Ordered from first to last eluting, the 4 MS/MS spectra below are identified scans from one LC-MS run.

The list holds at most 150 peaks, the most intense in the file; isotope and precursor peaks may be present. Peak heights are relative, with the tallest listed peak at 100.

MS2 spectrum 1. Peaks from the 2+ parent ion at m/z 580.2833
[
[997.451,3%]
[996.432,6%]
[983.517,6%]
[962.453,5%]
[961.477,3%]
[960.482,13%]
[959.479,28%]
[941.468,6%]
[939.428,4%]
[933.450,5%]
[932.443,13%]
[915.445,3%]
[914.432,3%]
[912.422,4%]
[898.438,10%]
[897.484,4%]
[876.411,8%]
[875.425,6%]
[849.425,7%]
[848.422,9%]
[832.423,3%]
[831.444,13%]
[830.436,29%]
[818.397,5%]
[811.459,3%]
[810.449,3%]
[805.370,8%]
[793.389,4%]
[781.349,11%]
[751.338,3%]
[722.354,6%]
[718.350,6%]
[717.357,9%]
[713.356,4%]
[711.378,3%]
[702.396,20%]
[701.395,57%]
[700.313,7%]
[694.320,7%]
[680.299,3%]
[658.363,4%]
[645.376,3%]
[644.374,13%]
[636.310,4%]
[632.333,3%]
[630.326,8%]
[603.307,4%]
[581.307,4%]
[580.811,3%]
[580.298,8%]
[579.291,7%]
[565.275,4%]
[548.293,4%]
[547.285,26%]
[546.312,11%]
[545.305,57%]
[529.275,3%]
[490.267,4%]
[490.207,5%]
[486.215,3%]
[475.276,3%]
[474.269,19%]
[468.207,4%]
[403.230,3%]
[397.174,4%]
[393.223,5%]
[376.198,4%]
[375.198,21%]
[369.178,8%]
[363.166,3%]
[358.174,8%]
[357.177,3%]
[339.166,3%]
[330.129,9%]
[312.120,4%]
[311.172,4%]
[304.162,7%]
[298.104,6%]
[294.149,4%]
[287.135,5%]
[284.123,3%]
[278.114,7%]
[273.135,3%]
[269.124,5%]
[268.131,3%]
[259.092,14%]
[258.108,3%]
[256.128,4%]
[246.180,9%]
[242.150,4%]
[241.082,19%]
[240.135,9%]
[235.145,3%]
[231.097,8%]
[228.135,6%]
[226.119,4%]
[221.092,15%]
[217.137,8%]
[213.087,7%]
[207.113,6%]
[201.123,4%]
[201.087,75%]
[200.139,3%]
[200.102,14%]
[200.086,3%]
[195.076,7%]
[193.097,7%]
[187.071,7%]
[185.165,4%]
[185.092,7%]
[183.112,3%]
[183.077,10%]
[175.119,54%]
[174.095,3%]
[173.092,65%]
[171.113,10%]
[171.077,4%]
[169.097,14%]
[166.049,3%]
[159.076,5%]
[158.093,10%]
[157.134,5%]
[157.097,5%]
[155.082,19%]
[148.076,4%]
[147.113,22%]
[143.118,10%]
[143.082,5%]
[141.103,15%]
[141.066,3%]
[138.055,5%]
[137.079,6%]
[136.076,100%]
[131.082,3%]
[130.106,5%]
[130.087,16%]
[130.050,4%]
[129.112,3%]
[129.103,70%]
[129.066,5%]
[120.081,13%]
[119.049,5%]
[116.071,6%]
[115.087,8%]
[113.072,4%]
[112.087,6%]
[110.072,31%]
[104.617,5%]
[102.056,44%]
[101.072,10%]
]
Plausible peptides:
  AEEEGVAVAER - 99%
Mods: none
Protein's organism: Bordetella bronchiseptica
Fragment assignments: 175.119 (y1), 304.162 (y2), 375.198 (y3), 474.269 (y4), 545.305 (y5), 644.374 (y6), 701.395 (y7), 830.436 (y8), 959.479 (y9), 201.087 (b2), 330.129 (b3), 158.093 (y1-NH3), 287.135 (y2-NH3), 358.174 (y3-NH3), 941.468 (y9-H2O), 183.077 (b2-H2O), 312.120 (b3-H2O), 173.092 (a2), 228.135 (int(GVA)), 242.150 (int(AVA)), 357.177 (int(EGVA)), 102.056 (Imm-E), 112.087 (Imm-R-NH3), 129.112 (Imm-R), 174.095 (a2 M+1), 376.198 (y3 M+1), 475.276 (y4 M+1), 546.312 (y5 M+1), 645.376 (y6 M+1), 702.396 (y7 M+1), 831.444 (y8 M+1), 960.482 (y9 M+1), 961.477 (y9 M+2)

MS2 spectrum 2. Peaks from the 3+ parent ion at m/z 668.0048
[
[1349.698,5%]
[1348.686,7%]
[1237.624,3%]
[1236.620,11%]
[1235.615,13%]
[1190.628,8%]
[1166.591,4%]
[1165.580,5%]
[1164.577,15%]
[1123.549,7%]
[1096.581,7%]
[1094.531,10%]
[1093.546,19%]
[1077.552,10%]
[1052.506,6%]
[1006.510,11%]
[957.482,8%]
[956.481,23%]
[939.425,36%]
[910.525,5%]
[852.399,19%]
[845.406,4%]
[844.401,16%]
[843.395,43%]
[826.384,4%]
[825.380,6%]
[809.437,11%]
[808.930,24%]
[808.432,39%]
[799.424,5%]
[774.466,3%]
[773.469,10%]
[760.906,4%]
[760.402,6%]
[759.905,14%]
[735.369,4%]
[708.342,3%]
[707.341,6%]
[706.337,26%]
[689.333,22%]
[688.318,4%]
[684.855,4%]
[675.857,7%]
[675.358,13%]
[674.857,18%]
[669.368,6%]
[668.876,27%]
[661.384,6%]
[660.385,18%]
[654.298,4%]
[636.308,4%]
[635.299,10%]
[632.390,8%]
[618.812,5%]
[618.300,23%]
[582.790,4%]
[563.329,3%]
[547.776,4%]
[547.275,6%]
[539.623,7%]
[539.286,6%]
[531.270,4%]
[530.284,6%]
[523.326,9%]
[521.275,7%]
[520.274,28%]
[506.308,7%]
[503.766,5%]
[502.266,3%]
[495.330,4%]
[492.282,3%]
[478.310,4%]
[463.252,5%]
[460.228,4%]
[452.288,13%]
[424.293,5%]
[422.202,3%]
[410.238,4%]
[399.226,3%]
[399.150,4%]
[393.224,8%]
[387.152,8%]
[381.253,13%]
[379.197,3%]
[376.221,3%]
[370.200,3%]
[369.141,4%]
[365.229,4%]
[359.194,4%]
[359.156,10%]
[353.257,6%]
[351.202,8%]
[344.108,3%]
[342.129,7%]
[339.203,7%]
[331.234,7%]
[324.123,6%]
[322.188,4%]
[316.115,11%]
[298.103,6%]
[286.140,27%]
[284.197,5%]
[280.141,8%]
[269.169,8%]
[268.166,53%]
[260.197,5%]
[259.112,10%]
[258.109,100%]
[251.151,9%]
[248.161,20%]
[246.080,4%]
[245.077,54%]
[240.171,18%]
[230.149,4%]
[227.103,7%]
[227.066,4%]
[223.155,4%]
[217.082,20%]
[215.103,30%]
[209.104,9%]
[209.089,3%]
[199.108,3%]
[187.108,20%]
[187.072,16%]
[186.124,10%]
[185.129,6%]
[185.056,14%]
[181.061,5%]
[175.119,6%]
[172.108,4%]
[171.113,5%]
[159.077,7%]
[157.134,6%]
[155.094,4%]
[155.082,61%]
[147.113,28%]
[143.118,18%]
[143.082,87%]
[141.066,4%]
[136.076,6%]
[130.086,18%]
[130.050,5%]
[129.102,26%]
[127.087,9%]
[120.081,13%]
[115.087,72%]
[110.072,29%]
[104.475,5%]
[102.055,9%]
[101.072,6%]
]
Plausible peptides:
  AADEPGILAAHLHADGSQTK - 99%
Mods: none
Protein's organism: Bordetella bronchiseptica
Fragment assignments: 147.113 (y1), 248.161 (y2), 376.221 (y3), 463.252 (y4), 520.274 (y5), 635.299 (y6), 706.337 (y7), 843.395 (y8), 422.202 (y8++), 956.481 (y9), 1093.546 (y10), 547.275 (y10++), 1164.577 (y11), 582.790 (y11++), 1235.615 (y12), 674.857 (y13++), 759.905 (y15++), 808.432 (y16++), 143.082 (b2), 258.109 (b3), 387.152 (b4), 129.102 (y1-H2O), 130.086 (y1-NH3), 230.149 (y2-H2O), 359.194 (y3-NH3), 502.266 (y5-H2O), 825.380 (y8-H2O), 799.424 (y16-H2O++), 369.141 (b4-H2O), 115.087 (a2), 359.156 (a4), 127.087 (int(PG-CO)), 143.118 (int(GI-CO)), 155.082 (int(PG)), 157.134 (int(LA-CO)), 159.077 (int(AD-CO)), 171.113 (int(GI)), 185.129 (int(LA)), 187.072 (int(AD)), 199.108 (int(EP-CO)), 209.104 (int(AH)), 217.082 (int(DE-CO)), 223.155 (int(HL-CO)), 227.066 (int(DE-H2O)), 227.103 (int(EP)), 245.077 (int(DE)), 251.151 (int(HL)), 268.166 (int(PGI)), 280.141 (int(AAH)), 284.197 (int(GIL)), 298.103 (int(ADE-H2O)), 316.115 (int(ADE)), 322.188 (int(AHL)), 342.129 (int(DEP)), 381.253 (int(PGIL)), 393.224 (int(LAAH)), 399.150 (int(DEPG)), 452.288 (int(PGILA)), 523.326 (int(PGILAA)), 101.072 (Imm-Q), 102.055 (Imm-E), 110.072 (Imm-H), 246.080 (int(DE) M+1), 259.112 (b3 M+1), 269.169 (int(PGI) M+1), 521.275 (y5 M+1), 547.776 (y10++ M+1), 675.358 (y13++ M+1), 675.857 (y13++ M+2), 707.341 (y7 M+1), 708.342 (y7 M+2), 760.402 (y15++ M+1), 760.906 (y15++ M+2), 808.930 (y16++ M+1), 809.437 (y16++ M+2), 826.384 (y8-H2O M+1), 844.401 (y8 M+1), 845.406 (y8 M+2), 957.482 (y9 M+1), 1165.580 (y11 M+1), 1166.591 (y11 M+2), 1236.620 (y12 M+1), 1237.624 (y12 M+2)

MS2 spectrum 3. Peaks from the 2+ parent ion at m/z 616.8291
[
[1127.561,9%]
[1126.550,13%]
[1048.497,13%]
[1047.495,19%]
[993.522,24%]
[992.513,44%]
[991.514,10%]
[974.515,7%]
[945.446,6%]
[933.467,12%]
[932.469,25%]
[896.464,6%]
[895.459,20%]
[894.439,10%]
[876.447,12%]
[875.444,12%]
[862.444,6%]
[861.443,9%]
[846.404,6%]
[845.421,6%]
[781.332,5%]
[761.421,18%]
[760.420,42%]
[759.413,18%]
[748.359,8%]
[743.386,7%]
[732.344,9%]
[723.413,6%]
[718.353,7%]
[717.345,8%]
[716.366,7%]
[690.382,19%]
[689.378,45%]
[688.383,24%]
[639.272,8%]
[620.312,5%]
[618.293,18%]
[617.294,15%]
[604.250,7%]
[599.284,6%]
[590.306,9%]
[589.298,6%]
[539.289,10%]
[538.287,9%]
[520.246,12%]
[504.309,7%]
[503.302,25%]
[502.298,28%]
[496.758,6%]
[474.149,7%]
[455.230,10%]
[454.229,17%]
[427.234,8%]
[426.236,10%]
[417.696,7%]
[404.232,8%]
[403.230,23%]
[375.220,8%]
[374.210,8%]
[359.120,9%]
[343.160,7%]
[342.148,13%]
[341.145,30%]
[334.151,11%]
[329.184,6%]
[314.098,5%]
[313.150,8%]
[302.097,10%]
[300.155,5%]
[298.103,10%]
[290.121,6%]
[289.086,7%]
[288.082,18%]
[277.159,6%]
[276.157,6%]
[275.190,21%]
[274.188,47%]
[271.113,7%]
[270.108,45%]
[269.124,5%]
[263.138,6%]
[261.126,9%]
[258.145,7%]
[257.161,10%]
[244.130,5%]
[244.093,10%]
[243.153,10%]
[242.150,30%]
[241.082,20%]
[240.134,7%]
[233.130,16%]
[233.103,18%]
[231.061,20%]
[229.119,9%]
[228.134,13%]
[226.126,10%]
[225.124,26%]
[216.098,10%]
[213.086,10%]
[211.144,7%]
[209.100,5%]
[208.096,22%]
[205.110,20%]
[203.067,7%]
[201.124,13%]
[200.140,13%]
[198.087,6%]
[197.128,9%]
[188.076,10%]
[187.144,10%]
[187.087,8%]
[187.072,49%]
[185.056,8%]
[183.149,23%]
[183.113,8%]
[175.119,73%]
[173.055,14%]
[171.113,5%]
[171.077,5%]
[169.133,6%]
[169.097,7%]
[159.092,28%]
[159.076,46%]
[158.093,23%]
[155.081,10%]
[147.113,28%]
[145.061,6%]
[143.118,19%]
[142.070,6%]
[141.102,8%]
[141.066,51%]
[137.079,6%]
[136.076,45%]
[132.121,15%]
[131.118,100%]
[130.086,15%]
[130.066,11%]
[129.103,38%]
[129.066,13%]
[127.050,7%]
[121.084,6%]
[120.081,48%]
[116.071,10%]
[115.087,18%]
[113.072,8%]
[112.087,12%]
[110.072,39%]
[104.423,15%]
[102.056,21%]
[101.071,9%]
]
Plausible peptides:
  LQPGDALYVEK - 90%
Mods: none
Protein's organism: Bordetella bronchiseptica
Fragment assignments: 147.113 (y1), 276.157 (y2), 375.220 (y3), 538.287 (y4), 991.514 (y9), 242.150 (b2), 129.103 (y1-H2O), 130.086 (y1-NH3), 258.145 (y2-H2O), 876.447 (y8-H2O), 225.124 (b2-NH3), 101.071 (Imm-Q), 102.056 (Imm-E), 136.076 (Imm-Y), 137.079 (Imm-Y M+1), 226.126 (b2-NH3 M+1), 243.153 (b2 M+1)

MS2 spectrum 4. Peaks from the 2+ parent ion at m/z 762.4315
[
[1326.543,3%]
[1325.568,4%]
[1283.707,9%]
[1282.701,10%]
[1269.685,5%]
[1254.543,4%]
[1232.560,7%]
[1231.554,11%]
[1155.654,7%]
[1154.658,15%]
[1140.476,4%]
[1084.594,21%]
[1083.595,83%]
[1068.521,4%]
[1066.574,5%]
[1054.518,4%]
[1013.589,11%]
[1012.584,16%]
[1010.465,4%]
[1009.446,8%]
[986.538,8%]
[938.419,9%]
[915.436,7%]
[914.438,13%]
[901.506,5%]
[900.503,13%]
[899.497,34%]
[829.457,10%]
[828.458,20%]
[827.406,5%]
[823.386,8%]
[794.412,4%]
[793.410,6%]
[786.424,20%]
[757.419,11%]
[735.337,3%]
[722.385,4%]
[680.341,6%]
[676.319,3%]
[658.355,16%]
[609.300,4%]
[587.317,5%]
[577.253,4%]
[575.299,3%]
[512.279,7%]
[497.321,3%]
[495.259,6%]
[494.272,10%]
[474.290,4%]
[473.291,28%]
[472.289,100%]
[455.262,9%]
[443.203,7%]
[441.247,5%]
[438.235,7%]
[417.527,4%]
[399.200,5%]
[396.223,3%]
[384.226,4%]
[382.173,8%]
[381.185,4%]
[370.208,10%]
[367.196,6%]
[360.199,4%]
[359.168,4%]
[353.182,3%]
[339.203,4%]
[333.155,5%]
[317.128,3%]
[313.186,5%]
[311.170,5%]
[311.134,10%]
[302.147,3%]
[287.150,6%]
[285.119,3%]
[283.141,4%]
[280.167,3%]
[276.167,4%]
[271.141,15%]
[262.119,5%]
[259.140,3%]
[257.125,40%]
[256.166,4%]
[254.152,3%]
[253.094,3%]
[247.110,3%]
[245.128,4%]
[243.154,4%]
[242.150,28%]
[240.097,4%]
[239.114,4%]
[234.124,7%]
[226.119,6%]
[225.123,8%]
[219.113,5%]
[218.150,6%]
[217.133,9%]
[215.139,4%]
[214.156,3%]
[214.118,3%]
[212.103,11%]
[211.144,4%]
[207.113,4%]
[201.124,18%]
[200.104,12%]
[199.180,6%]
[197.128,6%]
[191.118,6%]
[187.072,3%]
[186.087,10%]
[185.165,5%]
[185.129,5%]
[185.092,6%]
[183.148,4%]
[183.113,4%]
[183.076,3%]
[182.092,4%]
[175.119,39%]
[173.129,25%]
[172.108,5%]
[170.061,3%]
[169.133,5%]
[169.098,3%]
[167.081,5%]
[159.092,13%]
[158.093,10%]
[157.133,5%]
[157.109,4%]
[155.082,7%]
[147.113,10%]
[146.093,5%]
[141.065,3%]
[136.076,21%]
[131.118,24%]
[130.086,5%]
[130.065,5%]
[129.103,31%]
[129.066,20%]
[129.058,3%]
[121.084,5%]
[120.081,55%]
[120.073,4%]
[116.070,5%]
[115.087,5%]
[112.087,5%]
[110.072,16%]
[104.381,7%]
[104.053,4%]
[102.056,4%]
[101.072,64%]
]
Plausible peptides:
  LQQAALAAVADPVTR - 99%
Mods: none
Protein's organism: Bordetella bronchiseptica
Fragment assignments: 175.119 (y1), 276.167 (y2), 472.289 (y4), 587.317 (y5), 658.355 (y6), 757.419 (y7), 828.458 (y8), 899.497 (y9), 1012.584 (y10), 1154.658 (y12), 1282.701 (y13), 242.150 (b2), 370.208 (b3), 441.247 (b4), 512.279 (b5), 157.109 (y1-H2O), 158.093 (y1-NH3), 259.140 (y2-NH3), 455.262 (y4-NH3), 1066.574 (y11-NH3), 225.123 (b2-NH3), 353.182 (b3-NH3), 494.272 (b5-H2O), 495.259 (b5-NH3), 214.156 (a2), 256.166 (int(AAL)), 271.141 (int(QAA)), 313.186 (int(AAVA)), 384.226 (int(QAAL)), 399.200 (int(QQAA)), 101.072 (Imm-Q), 112.087 (Imm-R-NH3), 243.154 (b2 M+1), 473.291 (y4 M+1), 474.290 (y4 M+2), 829.457 (y8 M+1), 900.503 (y9 M+1), 901.506 (y9 M+2), 1013.589 (y10 M+1), 1155.654 (y12 M+1), 1283.707 (y13 M+1)
Likely interfering peptide: GAQWPSIGAGIQGQR, 2+, precursor 763.40. Ions: 129.066 (b2), 257.125 (b3), 360.199 (y3), 443.203 (b4), 786.424 (y8), 986.538 (y10), 1083.595 (y11)

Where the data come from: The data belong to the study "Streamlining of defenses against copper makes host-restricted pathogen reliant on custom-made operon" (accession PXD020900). The sample comes from Bordetella bronchiseptica. French press lysis; ultracentrifugation into soluble and insoluble fractions; short SDS-PAGE stacking, one gel slice per sample, in-gel trypsin digestion; nanoLC C18 500 mm, 170 min gradient; Q Exactive HCD top-15 DDA. Recorded for this sample: material: cells; medium: Stainer-Scholte medium. The sample was digested using trypsin. Spectra were acquired on Q Exactive.